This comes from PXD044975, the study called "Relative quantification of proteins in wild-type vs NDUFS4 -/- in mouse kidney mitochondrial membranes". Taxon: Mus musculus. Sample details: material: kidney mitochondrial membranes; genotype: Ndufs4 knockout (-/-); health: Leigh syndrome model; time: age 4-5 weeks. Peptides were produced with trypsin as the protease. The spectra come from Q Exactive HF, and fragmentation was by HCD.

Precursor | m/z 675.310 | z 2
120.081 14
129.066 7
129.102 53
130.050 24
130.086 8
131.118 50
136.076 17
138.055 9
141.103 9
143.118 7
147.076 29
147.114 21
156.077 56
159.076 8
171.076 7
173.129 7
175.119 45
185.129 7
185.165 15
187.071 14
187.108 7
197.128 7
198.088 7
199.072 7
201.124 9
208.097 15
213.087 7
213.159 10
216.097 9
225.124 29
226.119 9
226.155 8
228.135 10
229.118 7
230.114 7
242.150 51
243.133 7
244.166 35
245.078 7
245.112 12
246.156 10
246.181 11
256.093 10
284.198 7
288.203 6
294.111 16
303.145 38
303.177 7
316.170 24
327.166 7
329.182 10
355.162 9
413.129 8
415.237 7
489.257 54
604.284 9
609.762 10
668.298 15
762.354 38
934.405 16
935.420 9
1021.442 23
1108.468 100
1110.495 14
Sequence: IQSSGDSADWQR
Confidence: confident
Mods: none; Molecular formula: C55H84N18O22; Share of listed intensity explained: 35%; Cleavages seen: 8 of 11; Species: Mus musculus; Order taken from the database: I1-Q2, G5-D6, S7-A8
What each peak is:
120.081 14 ?
129.066 7 ?
129.102 53 ?
130.050 24 ?
130.086 8 ?
131.118 50 ?
136.076 17 ?
138.055 9 ?
141.103 9 ?
143.118 7 ?
147.076 29 ?
147.114 21 ?
156.077 56 ?
159.076 8 ?
171.076 7 ?
173.129 7 ?
175.119 45 y1
185.129 7 ?
185.165 15 ?
187.071 14 ?
187.108 7 ?
197.128 7 ?
198.088 7 ?
199.072 7 ?
201.124 9 ?
208.097 15 ?
213.087 7 ?
213.159 10 ?
216.097 9 ?
225.124 29 b2-17
226.119 9 ?
226.155 8 ?
228.135 10 ?
229.118 7 ?
230.114 7 ?
242.150 51 b2
243.133 7 ?
244.166 35 ?
245.078 7 ?
245.112 12 ?
246.156 10 ?
246.181 11 ?
256.093 10 ?
284.198 7 ?
288.203 6 ?
294.111 16 ?
303.145 38 ?
303.177 7 y2
316.170 24 ?
327.166 7 ?
329.182 10 b3
355.162 9 ?
413.129 8 ?
415.237 7 ?
489.257 54 y3
604.284 9 y4
609.762 10 y11-18(2+)
668.298 15 ?
762.354 38 y6
934.405 16 y8
935.420 9 ?
1021.442 23 y9
1108.468 100 y10
1110.495 14 ?